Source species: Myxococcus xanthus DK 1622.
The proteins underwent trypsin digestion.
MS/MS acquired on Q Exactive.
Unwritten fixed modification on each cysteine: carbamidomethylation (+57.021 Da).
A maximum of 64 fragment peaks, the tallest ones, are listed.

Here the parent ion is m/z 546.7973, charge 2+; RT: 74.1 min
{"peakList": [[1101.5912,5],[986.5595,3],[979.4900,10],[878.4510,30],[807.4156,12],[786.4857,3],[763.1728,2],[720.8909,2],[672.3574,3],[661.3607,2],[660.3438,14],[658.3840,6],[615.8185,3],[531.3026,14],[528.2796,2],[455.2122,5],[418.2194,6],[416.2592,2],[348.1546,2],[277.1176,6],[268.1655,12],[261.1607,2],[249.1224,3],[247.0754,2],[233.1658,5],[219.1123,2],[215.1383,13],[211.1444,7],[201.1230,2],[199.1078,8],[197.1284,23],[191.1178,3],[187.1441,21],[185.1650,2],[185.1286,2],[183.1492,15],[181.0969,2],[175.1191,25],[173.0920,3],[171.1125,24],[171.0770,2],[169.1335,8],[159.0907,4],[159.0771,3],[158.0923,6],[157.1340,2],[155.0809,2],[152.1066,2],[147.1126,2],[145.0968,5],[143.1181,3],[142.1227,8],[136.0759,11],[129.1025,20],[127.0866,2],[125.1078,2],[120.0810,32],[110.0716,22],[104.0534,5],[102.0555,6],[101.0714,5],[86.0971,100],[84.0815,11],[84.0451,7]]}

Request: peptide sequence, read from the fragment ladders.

The precursor has m/z 546.7973 and charge 2+, which gives a neutral mass of 1091.580 Da.

Reading from the C-terminal end, the y series starts at water plus a proton (19.018):
y1 175.1191: +156.1013 = R
y3 418.2194: +243.1003 = a gap consistent with D + Q, or E + N, or G + W
y4 531.3026: +113.0832 = L/I
y5 660.3438: +129.0412 = E
y6 807.4156: +147.0718 = F
y7 878.4510: +71.0354 = A
y8 979.4900: +101.0390 = T
MH+ exceeds the last y ion by 113.10, corresponding to L/I

Partial sequence: LTAFEL{243.1003}R. Leu and Ile weigh the same, so both are written L.

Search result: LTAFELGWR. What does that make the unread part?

The gap of 243.1003 is GW, calculated 243.101.
Whole peptide: calculated 1091.576 Da, measured 1091.580.

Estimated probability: 0.99
Fragment ions:
175.1191,y1
418.2194,y3
531.3026,y4
660.3438,y5
807.4156,y6
878.4510,y7
979.4900,y8
215.1383,b2
158.0923,y1-NH3
197.1284,b2-H2O
268.1655,b3-H2O
187.1441,a2
143.1181,internal LG-CO
145.0968,internal TA-CO
155.0809,internal TA-H2O
171.1125,internal LG
173.0920,internal TA
191.1178,internal AF-CO
219.1123,internal AF
249.1224,internal FE-CO
277.1176,internal FE
348.1546,internal AFE
84.0451,immonium E-H2O
86.0971,immonium L/I
102.0555,immonium E
120.0810,immonium F
159.0907,immonium W